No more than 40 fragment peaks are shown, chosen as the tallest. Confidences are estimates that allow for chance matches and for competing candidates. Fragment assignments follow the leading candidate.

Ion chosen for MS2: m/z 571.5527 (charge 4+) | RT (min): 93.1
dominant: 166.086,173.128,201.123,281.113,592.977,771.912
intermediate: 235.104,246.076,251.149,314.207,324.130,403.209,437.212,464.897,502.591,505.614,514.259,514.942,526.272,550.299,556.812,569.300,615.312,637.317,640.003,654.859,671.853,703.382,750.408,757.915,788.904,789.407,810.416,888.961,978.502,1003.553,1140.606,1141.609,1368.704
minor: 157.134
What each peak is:
y(1) +F 166.086
y(2) +D 281.113
b(2) +SL 201.123
b(3) +L 314.207
b(7) 750.408
b(10) +PGV 1003.553
b(11) +H 1140.606
b(13)^2 +PA 654.859
b(14)^2 +P 703.382
b(15)^2 +H 771.912
b(15)^3 514.942
b(16)^3 +Y 569.300
b(17)^2 +A 888.961
b(17)^3 592.977
a(2) 173.128
internal-HL 251.149
internal-ADH 324.130
internal-HPAP 403.209
internal-LADH 437.212
b(11) 13C 1141.609
Candidates:
* SLLADHLPGVHPAPHYALLDF, 0.99
Formula: C108H159N27O28 | Precursor error: -1.4 ppm | Matched intensity: 69% | Cleavages seen: 12 of 20 | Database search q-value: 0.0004 | Measured neutral mass: 2282.182 Da | Order not fixed by the main ion series: S1-L2, A4-L7, P8-V10, P12-A13

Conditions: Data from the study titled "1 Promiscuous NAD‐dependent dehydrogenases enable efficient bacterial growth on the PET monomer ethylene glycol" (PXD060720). The sample analysed here came from Paracoccus denitrificans SD1. Experimental condition: material: cells. Digestion protease: trypsin. The spectra come from Orbitrap Exploris 480, and fragmentation was by HCD.